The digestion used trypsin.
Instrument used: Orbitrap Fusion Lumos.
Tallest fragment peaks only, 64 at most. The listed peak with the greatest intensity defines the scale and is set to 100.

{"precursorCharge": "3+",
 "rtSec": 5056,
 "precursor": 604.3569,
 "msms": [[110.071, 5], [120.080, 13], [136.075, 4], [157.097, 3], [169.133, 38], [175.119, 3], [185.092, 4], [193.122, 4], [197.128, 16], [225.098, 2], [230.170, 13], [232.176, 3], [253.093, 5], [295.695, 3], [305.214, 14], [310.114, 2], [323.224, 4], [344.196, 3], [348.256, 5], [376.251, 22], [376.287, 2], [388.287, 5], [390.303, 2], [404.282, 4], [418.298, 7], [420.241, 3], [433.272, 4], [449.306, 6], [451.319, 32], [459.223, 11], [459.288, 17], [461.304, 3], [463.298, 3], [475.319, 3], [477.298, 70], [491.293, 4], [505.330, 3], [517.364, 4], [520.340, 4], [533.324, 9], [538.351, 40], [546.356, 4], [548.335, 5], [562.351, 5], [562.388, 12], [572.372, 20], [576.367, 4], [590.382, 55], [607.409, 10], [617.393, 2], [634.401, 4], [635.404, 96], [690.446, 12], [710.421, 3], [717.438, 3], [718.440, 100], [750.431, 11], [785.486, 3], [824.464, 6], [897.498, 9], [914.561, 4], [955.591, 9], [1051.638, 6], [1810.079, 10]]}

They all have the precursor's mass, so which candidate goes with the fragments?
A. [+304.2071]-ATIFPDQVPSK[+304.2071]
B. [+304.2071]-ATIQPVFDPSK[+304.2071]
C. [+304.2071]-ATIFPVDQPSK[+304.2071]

B, that is, [+304.2071]-ATIQPVFDPSK[+304.2071].

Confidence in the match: very high, 99%
Peak labels: imm. F (120.080), int. PS-CO (157.097), int. PV-CO (169.133), int. PS (185.092), int. PV (197.128), intact tag (305.214), int. PVF (344.196), a1 (348.256), b1 (376.251), a2 (449.306), y1 (451.319), int. PVFD (459.223), b2-H2O (459.288), b2 (477.298), y2-H2O (520.340), y2 (538.351), a3 (562.388), b3-H2O (572.372), b3 (590.382), y3-H2O (617.393), y3 (635.404), a4 (690.446), b4 (718.440), y4 (750.431), y5 (897.498), b6 (914.561)